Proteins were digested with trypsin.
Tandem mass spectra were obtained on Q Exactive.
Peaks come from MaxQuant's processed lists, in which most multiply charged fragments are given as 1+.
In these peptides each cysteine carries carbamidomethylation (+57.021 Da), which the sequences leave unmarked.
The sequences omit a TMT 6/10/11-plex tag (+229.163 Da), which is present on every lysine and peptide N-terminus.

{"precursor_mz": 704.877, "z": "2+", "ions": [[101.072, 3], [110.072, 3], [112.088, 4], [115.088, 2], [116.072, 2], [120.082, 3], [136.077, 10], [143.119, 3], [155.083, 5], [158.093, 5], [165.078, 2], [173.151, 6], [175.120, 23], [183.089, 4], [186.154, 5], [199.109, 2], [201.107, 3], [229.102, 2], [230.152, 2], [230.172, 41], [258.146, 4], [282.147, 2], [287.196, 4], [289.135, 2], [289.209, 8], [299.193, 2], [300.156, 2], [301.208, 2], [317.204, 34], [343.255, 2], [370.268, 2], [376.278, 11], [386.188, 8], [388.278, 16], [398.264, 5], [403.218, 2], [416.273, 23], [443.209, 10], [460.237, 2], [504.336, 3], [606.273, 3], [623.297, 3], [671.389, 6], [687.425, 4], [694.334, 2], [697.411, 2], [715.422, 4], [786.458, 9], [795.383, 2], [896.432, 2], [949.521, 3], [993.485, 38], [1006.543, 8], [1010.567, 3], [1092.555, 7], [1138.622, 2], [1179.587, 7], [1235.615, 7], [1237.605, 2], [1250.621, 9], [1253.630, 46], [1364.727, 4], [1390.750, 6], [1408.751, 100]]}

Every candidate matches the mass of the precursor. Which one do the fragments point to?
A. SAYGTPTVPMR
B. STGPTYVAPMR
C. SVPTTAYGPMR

Answer C: SVPTTAYGPMR. The matched b and y ions number 5 for A, 5 for B and 15 for C.

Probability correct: 0.99
Peak annotations: 112.088 [Imm-R-NH3] | 136.077 [Imm-Y] | 155.083 [int(GP)] | 158.093 [y1-NH3] | 175.120 [y1] | 199.109 [int(PT)] | 201.107 [int(PM-CO)] | 229.102 [int(PM)] | 230.172 [intact tag] | 282.147 [int(PTT-H2O)] | 289.135 [y2-NH3] | 289.209 [a1] | 300.156 [int(PTT)] | 317.204 [b1] | 386.188 [y3-NH3] | 388.278 [a2] | 398.264 [b2-H2O] | 403.218 [y3] | 416.273 [b2] | 443.209 [y4-NH3] | 460.237 [y4] | 606.273 [y5-NH3] | 623.297 [y5] | 687.425 [a5] | 694.334 [y6] | 697.411 [b5-H2O] | 715.422 [b5] | 786.458 [b6] | 795.383 [y7] | 896.432 [y8] | 949.521 [b7] | 993.485 [y9] | 1006.543 [b8] | 1092.555 [y10] | 1408.751 [precursor]